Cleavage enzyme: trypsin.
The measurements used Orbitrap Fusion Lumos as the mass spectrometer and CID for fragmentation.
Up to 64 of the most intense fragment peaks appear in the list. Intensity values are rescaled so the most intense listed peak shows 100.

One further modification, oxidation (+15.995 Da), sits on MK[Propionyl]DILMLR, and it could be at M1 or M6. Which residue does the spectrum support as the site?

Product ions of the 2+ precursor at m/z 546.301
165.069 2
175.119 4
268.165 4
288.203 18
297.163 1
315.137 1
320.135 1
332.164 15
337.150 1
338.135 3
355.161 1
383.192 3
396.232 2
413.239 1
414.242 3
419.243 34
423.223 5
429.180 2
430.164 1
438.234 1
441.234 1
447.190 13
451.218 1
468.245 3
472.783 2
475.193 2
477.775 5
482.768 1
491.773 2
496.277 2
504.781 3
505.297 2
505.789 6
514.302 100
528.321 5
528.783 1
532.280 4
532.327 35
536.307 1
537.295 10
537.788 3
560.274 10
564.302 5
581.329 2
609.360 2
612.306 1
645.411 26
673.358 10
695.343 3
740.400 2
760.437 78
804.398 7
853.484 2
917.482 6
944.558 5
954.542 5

It is M1, and not M6, that fits y3 at 419.243, y4 at 532.327 and y6 at 760.437. M1 is the site: M[Oxidation]K[Propionyl]DILMLR.

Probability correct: 90%
Explained peaks:
514.302,prec-CH4SO²⁺
760.437,y6
532.327,y4
419.243,y3
645.411,y5
288.203,y2
332.164,b2
447.190,b3
673.358,b5
537.295,prec-H2O²⁺
560.274,b4
804.398,b6
917.482,b7
944.558,y7
175.119,y1
532.280,a4
268.165,b2-CH4SO
383.192,b3-CH4SO
537.788,prec-NH3²⁺
609.360,b5-CH4SO
496.277,b4-CH4SO
740.400,b6-CH4SO
429.180,b3-H2O
853.484,b7-CH4SO
472.783,y7²⁺
413.239,internal K[Propionyl]DI
430.164,b3-NH3
315.137,b2-NH3